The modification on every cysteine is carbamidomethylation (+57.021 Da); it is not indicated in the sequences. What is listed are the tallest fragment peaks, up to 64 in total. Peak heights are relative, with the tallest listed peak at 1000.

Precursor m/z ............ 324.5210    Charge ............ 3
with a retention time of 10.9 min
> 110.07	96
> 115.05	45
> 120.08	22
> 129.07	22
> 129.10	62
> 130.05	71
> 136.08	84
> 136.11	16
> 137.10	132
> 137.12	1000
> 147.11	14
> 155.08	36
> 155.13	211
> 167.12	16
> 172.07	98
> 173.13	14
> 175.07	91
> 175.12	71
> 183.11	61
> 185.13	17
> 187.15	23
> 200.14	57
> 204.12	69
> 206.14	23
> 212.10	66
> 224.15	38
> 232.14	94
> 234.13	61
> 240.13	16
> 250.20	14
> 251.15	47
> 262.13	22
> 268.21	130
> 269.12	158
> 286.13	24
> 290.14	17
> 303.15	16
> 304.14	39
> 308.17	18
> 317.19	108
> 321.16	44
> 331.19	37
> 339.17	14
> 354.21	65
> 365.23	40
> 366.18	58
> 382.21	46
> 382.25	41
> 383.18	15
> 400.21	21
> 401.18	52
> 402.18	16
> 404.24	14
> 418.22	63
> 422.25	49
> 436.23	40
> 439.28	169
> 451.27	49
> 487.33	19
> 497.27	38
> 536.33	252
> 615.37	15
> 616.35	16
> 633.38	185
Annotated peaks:
155.13	y1 +K(+8.01)
268.21	y2 +L
382.25	y3 +N
439.28	y4 +G
536.33	y5 +P
633.38	y6 +P
317.19	y6^2
339.17	b3 +DSK(+8.01)
436.23	b4 +P
137.12	y1-H2O
250.20	y2-H2O
365.23	y3-NH3
422.25	y4-NH3
616.35	y6-NH3
321.16	b3-H2O
418.22	b4-H2O
400.21	b8-H2O^2
175.07	a2
269.12	internal PGN
366.18	internal PPGN
382.21	internal PGNL
Matches:
* DSK(+8.01)PPGNLK(+8.01) | confident
Formula: C29[13C]12H70N8[15N]4O14; Calculated mass: 970.5418 Da; Mass error: -0.7 ppm; Share of listed intensity explained: 60%; Organism: Homo sapiens; Precursor neutral mass: 970.541 Da; Order not fixed by the main ion series: D1-K3

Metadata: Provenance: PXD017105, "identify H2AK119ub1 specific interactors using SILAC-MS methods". Sample species: Homo sapiens. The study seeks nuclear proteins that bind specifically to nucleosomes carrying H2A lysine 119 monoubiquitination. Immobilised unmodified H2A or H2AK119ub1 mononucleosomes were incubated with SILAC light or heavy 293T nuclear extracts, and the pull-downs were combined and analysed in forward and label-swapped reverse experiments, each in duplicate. Recorded for this sample: strain: HEK293T; material: nuclear extract pull-down; extract: mononucleosome pull-down, in-gel digest; bait: H2AK119ub1 mononucleosome and unmodified H2A mononucleosome mixed. Digestion was done with trypsin. Precursors were fragmented using HCD; instrument: Q Exactive.